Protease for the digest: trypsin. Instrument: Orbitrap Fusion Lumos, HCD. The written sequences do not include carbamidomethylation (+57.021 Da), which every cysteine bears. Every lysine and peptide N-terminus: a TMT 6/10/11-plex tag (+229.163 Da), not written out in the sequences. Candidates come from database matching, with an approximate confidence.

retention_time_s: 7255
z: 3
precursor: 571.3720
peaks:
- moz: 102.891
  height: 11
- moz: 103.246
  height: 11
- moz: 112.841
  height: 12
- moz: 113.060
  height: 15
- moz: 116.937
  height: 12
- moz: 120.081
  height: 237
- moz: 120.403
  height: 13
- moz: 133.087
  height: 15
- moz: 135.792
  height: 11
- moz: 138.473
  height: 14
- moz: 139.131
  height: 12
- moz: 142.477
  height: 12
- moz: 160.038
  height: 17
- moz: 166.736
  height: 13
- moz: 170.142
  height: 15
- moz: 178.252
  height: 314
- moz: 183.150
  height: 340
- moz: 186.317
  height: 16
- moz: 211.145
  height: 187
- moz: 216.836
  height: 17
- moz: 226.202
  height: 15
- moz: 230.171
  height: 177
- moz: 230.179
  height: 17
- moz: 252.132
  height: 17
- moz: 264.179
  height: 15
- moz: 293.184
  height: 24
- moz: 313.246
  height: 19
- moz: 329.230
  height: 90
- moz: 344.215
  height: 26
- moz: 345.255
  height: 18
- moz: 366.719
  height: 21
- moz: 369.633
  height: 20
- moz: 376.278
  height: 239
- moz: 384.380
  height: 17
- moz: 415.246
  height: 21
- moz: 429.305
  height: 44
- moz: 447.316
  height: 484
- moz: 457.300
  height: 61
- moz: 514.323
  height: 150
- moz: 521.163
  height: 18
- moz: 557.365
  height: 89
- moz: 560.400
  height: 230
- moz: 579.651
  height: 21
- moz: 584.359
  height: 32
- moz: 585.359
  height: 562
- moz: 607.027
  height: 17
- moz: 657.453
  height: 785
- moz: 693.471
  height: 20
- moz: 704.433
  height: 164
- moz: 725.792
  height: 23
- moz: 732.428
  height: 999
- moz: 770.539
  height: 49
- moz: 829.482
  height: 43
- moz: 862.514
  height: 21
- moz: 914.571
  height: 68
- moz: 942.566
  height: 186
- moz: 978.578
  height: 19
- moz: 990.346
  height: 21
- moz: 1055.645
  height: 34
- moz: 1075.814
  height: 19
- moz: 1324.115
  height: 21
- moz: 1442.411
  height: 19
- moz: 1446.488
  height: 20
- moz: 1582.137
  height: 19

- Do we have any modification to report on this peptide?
  No.

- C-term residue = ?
  Residue: lysine (K).

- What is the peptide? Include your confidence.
  GGIGAFPLLPLAK, very high

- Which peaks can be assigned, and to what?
  imm. F	120.081
internal-PL-CO	183.150
internal-PL	211.145
whole tag	230.171
y4++	329.230
b2	344.215
y1	376.278
a3	429.305
y2	447.316
b3	457.300
b4	514.323
a5	557.365
y3	560.400
b5	585.359
y4	657.453
a6	704.433
b6	732.428
y5	770.539
b7	829.482
a8	914.571
b8	942.566
b9	1055.645

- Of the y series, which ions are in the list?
  y1, y2, y3, y4 and y5.

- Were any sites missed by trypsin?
  None were missed.

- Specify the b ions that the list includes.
  b2, b3, b4, b5, b6, b7, b8 and b9.